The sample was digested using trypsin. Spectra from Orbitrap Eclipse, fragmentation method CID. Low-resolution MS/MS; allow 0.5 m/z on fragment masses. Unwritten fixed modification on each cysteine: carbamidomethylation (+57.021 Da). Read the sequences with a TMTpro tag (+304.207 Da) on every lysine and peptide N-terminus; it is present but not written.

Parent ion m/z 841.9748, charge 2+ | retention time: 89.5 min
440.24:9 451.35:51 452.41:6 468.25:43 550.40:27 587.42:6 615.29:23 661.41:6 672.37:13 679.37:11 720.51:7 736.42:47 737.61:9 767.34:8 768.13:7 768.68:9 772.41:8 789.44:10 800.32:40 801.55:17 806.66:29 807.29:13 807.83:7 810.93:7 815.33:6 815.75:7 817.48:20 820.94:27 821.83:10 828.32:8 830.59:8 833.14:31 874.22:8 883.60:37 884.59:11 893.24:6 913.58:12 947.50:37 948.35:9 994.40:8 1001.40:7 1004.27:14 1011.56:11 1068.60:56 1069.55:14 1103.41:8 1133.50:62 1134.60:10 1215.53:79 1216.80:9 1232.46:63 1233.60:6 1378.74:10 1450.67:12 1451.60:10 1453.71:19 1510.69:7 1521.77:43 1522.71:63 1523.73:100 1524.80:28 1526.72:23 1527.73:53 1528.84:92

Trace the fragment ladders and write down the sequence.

The precursor m/z of 841.9748 at charge 2+ translates to a neutral mass of 1681.935 Da.

y fragments, read from the C-terminus, starting with one water and one proton (19.018):
y1 451.35: +432.33 = K(+304.21)
y2 550.40: +99.05 = V
y3 679.37: +128.97 = E
y4 736.42: +57.05 = G
y5 883.60: +147.18 = F
y6 1011.56: +127.96 = Q
y7 1068.60: +57.04 = G
y8 1215.53: +146.93 = F
Remainder from the last y ion to MH+: 467.41 = Y with the terminal +304.21

The b ions, taken from the N-terminus, build up from a proton (1.007):
b1 468.25: +467.24 = Y with the terminal +304.21
b2 615.29: +147.04 = F
b3 672.37: +57.08 = G
b4 800.32: +127.95 = Q
b5 947.50: +147.18 = F
b(n) 1133.50: +186.00 = perhaps W, or A + D, or E + G, or S + V (order unknown)
b(n) 1232.46: +98.96 = V
Delta mass, final b ion to full peptide (MH+ minus water): 432.47 = K(+304.21)

The peptide YFGQFGEVK is the match, with a theoretical mass of 1681.932 Da.

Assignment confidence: 99%
Assigned peaks: 451.35 = y1 | 550.40 = y2 | 679.37 = y3 | 736.42 = y4 | 883.60 = y5 | 1011.56 = y6 | 1068.60 = y7 | 1215.53 = y8 | 468.25 = b1 | 615.29 = b2 | 672.37 = b3 | 800.32 = b4 | 947.50 = b5 | 1133.50 = b7 | 1232.46 = b8 | 661.41 = y3-H2O | 994.40 = y6-NH3 | 440.24 = a1 | 587.42 = a2 | 772.41 = a4 | 833.14 = parent-H2O 2+ | 452.41 = y1 isotope | 737.61 = y4 isotope | 884.59 = y5 isotope | 948.35 = b5 isotope | 1069.55 = y7 isotope | 1134.60 = b7 isotope | 1233.60 = b8 isotope